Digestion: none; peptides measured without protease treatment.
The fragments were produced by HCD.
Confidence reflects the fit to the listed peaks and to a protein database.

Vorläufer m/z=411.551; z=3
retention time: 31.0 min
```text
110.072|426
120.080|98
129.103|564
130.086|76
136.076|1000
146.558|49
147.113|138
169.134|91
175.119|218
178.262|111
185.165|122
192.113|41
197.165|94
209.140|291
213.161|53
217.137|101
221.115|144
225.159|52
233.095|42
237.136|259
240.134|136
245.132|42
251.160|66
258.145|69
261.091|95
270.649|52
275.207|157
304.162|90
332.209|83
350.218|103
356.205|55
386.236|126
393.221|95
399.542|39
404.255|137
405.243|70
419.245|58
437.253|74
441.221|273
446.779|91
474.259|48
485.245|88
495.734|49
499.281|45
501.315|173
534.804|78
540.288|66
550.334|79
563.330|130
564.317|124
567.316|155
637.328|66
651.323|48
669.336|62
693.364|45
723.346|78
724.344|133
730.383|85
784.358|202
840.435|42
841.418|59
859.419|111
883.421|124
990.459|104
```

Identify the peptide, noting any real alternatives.
HVIVDEVHER, probability 99%

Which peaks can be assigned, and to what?
y1+ +R = 175.12, y2+ +E = 304.16, y3+ +H = 441.22, y3++ = 221.12, y4+ +V = 540.29, y4++ = 270.65, y5+ +E = 669.34, y6+ +D = 784.36, y7+ +V = 883.42, b2+ +HV = 237.14, b3+ +I = 350.22, b5+ +VD = 564.32, b6+ +E = 693.36, y5-H2O+ = 651.32, b3-H2O+ = 332.21, a2+ = 209.14, H immonium = 110.07

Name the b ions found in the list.
b2, b3, b5 and b6.

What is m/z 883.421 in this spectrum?
m/z 883.421 is labelled y7+, which refers to the last 7 residues (VDEVHER), charge 1+.